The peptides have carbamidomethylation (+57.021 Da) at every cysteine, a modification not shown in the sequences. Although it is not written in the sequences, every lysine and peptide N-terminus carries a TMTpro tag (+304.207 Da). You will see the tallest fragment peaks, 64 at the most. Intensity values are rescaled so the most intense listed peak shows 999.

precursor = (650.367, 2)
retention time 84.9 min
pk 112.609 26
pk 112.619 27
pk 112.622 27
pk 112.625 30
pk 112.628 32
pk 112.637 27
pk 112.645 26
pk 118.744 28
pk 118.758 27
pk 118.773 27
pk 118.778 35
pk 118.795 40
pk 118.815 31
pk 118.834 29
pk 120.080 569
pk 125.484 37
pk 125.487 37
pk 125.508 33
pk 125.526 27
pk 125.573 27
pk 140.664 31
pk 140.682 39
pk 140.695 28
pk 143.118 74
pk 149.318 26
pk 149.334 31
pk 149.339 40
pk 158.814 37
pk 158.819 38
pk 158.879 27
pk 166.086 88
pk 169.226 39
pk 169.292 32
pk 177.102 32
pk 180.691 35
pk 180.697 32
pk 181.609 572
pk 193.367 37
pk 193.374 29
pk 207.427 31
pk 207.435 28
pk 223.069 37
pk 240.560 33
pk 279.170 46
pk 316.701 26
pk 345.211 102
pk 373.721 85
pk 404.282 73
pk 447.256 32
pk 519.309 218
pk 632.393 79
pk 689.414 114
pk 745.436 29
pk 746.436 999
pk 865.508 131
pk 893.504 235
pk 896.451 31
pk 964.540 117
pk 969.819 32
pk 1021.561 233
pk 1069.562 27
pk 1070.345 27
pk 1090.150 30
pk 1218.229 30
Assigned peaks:
166.086,y1
279.170,y2
896.451,y9
404.282,b1
519.309,b2
632.393,b3
689.414,b4
746.436,b5
893.504,b6
964.540,b7
1021.561,b8
865.508,a6
120.080,F immonium
First choice: VDLGGFAGLF (very strong)
Elemental formula: C56[13C]7H95N11[15N]2O16
Intensity explained: 56%
Cleavages seen: 9 of 9
Protein: Trifunctional purine biosynthetic protein adenosine-3 (GART, P22102)
Protein's organism: Homo sapiens
Termini: one end was not made by the enzyme

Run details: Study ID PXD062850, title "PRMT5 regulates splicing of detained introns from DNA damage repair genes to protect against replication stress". The sample analysed here came from Homo sapiens. Sample details: material: Merkel cell carcinoma cells. Protease for the digest: trypsin. The measurements used Orbitrap Eclipse as the mass spectrometer and HCD for fragmentation.